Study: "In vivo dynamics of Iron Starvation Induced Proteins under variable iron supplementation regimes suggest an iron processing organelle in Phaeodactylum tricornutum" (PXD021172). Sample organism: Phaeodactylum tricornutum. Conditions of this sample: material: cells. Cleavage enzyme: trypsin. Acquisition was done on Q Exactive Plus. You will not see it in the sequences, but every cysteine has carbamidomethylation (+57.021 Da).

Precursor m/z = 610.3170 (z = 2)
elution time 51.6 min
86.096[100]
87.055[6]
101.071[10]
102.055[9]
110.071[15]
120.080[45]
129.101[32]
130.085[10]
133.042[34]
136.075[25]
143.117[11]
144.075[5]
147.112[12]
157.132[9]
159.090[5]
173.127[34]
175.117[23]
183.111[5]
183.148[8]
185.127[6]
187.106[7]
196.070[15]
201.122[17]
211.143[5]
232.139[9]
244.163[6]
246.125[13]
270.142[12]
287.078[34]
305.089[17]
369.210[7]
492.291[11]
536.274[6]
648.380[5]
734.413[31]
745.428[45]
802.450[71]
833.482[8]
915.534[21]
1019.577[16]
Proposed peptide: GSCLGPGVFLGR
Certainty: 99%
Modifications: only the fixed ones; Chemical formula: C53H86N16O15S; Monoisotopic mass: 1218.6179 Da; Bonds covered: 7 of 11; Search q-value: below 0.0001; Protein: Coatomer subunit alpha (PHATRDRAFT_21929, B7G4Z7); Protein positions: 432-443; Taxon: Phaeodactylum tricornutum; Measured neutral mass: 1218.619 Da; Order not fixed by the main ion series: G1-C3, G7-V8, F9-L10
Annotated peaks: 175.117 (y1+), 232.139 (y2+), 492.291 (y4+), 648.380 (y6+), 745.428 (y7+), 802.450 (y8+), 915.534 (y9+), 305.089 (b3+), 287.078 (b3-H2O+), 86.096 (imm(L/I)), 120.080 (imm(F)), 133.042 (imm(C(cam)))